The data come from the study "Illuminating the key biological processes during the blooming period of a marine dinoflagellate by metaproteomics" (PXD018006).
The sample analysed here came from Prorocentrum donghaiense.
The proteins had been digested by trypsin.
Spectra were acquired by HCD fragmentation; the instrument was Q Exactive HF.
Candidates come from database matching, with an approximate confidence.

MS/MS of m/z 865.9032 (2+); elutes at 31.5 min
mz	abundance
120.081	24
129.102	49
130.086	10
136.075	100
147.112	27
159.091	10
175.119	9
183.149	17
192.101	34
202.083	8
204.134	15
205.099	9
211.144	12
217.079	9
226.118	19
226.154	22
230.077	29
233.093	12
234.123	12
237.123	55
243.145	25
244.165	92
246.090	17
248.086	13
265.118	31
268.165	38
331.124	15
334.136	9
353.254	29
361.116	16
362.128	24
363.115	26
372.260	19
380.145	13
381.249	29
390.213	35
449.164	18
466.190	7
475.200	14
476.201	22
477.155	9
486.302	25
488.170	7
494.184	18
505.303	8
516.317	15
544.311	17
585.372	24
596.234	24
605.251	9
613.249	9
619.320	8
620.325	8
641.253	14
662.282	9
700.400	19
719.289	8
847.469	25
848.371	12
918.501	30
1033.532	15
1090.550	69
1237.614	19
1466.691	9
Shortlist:
1. YTDNFGDAFDVNKPK (confident)
Modifications: none
Elemental formula: C78H111N19O26
Precursor error: -1.7 ppm
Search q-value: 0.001
Protein match: Uncharacterized protein (PCOR1329_LOCUS34904, A0ABN9T2F6)
Residues: 394-408
Neutral mass: 1729.792 Da
Ion assignments: immonium F = 120.081 | y1-H2O = 129.102 | y1-NH3 = 130.086 | immonium Y = 136.075 | y1 = 147.112 | int DN-CO = 202.083 | int TD = 217.079 | y2-H2O = 226.154 | int DN = 230.077 | a2 = 237.123 | int NK = 243.145 | y2 = 244.165 | b2 = 265.118 | int TDN = 331.124 | y3 = 372.260 | b3 = 380.145 | int DAFD = 449.164 | a4 = 466.190 | b4-NH3 = 477.155 | y4 = 486.302 | b4 = 494.184 | y5 = 585.372 | b5 = 641.253 | y6 = 700.400 | y7 = 847.469 | y8 = 918.501 | y9 = 1033.532 | y10 = 1090.550 | y11 = 1237.614 | y13 = 1466.691